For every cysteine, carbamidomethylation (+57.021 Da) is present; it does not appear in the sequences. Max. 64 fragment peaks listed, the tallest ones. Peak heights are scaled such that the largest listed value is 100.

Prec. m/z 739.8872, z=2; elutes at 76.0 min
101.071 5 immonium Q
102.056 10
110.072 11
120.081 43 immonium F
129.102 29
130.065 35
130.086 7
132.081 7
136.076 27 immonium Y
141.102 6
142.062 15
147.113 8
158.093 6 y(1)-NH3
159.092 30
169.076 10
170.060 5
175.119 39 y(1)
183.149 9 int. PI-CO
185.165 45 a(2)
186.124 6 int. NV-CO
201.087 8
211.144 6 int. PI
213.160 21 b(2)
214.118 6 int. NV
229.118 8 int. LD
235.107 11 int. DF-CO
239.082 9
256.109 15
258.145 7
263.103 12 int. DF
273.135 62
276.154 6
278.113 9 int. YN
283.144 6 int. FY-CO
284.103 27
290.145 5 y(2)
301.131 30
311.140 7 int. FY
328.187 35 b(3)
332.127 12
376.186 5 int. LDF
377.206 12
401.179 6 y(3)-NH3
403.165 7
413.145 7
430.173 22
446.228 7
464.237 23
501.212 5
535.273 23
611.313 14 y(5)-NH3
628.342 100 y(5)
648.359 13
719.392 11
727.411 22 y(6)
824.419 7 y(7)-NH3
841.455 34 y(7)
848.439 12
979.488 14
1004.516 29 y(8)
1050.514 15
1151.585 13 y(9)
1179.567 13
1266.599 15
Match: VLDFYNVPIQDR, near certain, 99%
Molecular formula: C68H103N17O20
Calculated monoisotopic mass: 1477.7565 Da
Bond coverage: 8 of 11
Protein: Large ribosomal subunit protein mL50 (MRPL50, Q8N5N7)
Protein positions: 126-137
Taxon: Homo sapiens
Precursor neutral mass: 1477.760 Da

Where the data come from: The biological material was derived from Homo sapiens. HEPES/NP-40 lysis, reduction, alkylation, in-solution trypsin digestion, C18 desalting, SCX fractionation, Fe-IMAC phosphopeptide enrichment; EASY-nLC C18 nano-LC on a Q Exactive, positive-mode DDA top-10 HCD, 110 min gradient. Conditions of this sample: material: primary macrophages; treatment: uninfected; time: 6 h; extract: phosphopeptide enrichment (iron affinity); method: Q Exactive positive DDA top10 HCD, 110 min gradient. Fragmentation | HCD.